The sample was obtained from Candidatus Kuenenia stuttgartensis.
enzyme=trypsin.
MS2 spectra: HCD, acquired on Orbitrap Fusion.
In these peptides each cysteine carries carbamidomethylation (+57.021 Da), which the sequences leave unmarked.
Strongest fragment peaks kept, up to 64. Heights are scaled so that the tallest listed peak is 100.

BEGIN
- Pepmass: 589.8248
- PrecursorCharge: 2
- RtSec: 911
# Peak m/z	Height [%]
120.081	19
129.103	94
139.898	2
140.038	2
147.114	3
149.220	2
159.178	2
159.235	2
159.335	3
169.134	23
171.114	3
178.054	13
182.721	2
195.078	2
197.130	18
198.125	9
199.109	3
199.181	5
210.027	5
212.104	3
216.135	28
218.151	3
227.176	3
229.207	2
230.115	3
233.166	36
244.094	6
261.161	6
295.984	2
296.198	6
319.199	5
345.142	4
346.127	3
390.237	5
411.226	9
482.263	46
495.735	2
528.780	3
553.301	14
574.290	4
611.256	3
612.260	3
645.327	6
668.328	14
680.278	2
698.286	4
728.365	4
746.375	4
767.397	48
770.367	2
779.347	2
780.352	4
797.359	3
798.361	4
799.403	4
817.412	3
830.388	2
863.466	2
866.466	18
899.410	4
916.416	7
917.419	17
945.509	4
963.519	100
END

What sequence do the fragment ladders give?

Precursor m/z 589.8248 at 2+ works out to 1177.635 Da neutral mass.

y ladder (C-terminus first), start = water + proton (19.018):
y1 147.114: +128.096 = K
y2 218.151: +71.037 = A
y3 319.199: +101.048 = T
y4 390.237: +71.038 = A
y5 553.301: +163.064 = Y
y6 668.328: +115.027 = D
y7 767.397: +99.069 = V
y8 866.466: +99.069 = V
y9 963.519: +97.053 = P
The whole peptide (MH+) lies 215.12 above the last y ion, matching a gap, perhaps K + S

The steps fix [215.12]PVVDYATAK, where a mass stands for residues that they leave open.

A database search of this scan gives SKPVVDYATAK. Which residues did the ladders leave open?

- SK: calculated 215.127, observed 215.12
The whole peptide comes to 1177.634 Da, against 1177.635 measured.

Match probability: 0.99
Fragment ions: {"y1-H2O": 129.103, "y1": 147.114, "internal-PV-CO": 169.134, "internal-PV": 197.130, "b2-H2O": 198.125, "b2-NH3": 199.109, "b2": 216.135, "y2": 218.151, "internal-PVV": 296.198, "y3": 319.199, "y4": 390.237, "internal-PVVD": 411.226, "y9^2+": 482.263, "y5": 553.301, "internal-PVVDY": 574.290, "internal-PVVDYA": 645.327, "y6": 668.328, "y7": 767.397, "y8": 866.466, "y9-H2O": 945.509, "y9": 963.519}